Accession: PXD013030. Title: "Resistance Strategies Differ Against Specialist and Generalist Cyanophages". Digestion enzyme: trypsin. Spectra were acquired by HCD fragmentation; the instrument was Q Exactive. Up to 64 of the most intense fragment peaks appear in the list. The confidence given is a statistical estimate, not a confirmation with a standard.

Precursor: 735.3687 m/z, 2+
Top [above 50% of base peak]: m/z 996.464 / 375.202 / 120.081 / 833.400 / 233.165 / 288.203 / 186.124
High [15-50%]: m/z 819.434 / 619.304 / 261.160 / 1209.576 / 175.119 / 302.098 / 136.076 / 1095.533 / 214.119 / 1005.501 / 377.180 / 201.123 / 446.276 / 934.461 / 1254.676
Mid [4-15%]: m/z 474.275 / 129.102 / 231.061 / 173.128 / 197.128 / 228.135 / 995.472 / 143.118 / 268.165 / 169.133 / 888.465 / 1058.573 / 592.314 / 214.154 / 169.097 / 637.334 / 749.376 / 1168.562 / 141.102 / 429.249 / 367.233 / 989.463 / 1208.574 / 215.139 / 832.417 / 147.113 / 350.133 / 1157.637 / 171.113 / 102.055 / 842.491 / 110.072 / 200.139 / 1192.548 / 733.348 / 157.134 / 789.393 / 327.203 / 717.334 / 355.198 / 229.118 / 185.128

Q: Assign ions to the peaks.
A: {"175.119": "y1", "288.203": "y2", "619.304": "y5", "833.400": "y7", "996.464": "y8", "1095.533": "y9", "1209.576": "y10", "261.160": "b2", "375.202": "b3", "474.275": "b4", "637.334": "b5", "1192.548": "y10-NH3", "233.165": "a2", "446.276": "a4", "186.124": "int NV-CO", "200.139": "int LN-CO", "201.123": "int DI-CO", "214.119": "int NV", "228.135": "int LN", "229.118": "int DI", "327.203": "int LNV", "377.180": "int NVY", "102.055": "Imm-E", "120.081": "Imm-F", "136.076": "Imm-Y"}

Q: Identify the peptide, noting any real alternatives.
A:
#1 FLNVYVN(+0.98)SEDIR - strong